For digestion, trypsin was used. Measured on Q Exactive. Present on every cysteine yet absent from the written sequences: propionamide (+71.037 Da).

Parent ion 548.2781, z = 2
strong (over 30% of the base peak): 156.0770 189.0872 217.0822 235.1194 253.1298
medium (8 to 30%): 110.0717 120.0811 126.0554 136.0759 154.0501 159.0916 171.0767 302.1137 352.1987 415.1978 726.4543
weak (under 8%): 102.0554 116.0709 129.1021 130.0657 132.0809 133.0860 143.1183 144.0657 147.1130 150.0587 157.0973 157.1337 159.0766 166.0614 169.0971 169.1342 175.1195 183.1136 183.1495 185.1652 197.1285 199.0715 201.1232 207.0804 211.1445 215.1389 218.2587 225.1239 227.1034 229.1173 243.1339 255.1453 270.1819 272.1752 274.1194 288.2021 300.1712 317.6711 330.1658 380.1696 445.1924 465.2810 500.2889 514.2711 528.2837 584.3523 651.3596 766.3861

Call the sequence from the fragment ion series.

Precursor m/z 548.2781 at 2+ works out to 1094.542 Da neutral mass.

y series, C-terminal end first, starting from the mass of water plus a proton (19.018):
y1 156.0770: +137.0592 = H
y2 253.1298: +97.0528 = P
y3 352.1987: +99.0689 = V
y4 465.2810: +113.0823 = L/I
y5 651.3596: +186.0786 = W
y6 766.3861: +115.0265 = D
Mass difference, last y ion to MH+: 329.16 = unidentified residues

b series, N-terminal end first, starting from the mass of a proton (1.007):
b2 217.0822: +216.0749 = perhaps D + T, or E + S (order unknown)
b3 330.1658: +113.0836 = L/I
b4 445.1924: +115.0266 = D

Partial sequence: {216.0749}LDWLVPH. L is written for L/I.

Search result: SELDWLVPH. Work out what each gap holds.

SE accounts for the 216.0749 gap (calc. 216.075).
Whole peptide: calculated 1094.540 Da, measured 1094.542.

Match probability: 99%
Ions assigned: 156.0770 is y(1); 253.1298 is y(2); 352.1987 is y(3); 465.2810 is y(4); 651.3596 is y(5); 766.3861 is y(6); 217.0822 is b(2); 330.1658 is b(3); 445.1924 is b(4); 235.1194 is y(2)-H2O; 199.0715 is b(2)-H2O; 189.0872 is a(2); 169.1342 is VP-CO internal; 197.1285 is VP internal; 201.1232 is LD-CO internal; 215.1389 is EL-CO internal; 225.1239 is EL-H2O internal; 229.1173 is LD internal; 243.1339 is EL internal; 272.1752 is WL-CO internal; 274.1194 is DW-CO internal; 300.1712 is WL internal; 302.1137 is DW internal; 415.1978 is LDW internal; 528.2837 is LDWL internal; 102.0554 is immonium E; 110.0717 is immonium H; 159.0916 is immonium W